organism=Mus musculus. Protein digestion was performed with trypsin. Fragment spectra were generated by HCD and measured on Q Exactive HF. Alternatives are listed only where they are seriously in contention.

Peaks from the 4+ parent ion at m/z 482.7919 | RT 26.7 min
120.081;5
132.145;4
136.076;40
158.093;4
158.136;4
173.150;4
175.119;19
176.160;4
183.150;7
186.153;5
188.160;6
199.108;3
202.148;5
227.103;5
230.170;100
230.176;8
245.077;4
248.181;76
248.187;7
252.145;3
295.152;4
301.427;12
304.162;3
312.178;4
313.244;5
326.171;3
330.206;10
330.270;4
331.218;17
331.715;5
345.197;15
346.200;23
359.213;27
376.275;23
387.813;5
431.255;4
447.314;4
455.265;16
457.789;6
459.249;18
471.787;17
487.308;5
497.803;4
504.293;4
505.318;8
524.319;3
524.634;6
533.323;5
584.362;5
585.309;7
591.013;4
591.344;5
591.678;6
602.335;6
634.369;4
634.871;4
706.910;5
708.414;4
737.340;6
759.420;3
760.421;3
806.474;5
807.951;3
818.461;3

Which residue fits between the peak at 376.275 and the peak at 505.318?
The distance between the peaks is 129.043, which fits the residue mass of glutamate (E), 129.043.

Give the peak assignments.
y1 (376.275), y2 (505.318), b1 (359.213), b3 (585.309), b4^2+ (471.787), b7^2+ (634.369), y2-H2O (487.308), y4-NH3 (759.420), intact tag (230.170), b7^2+ M+1 (634.871)

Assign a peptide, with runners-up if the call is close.
- (+229.16)-EPEK(+229.16)PIDREK(+229.16) | 99%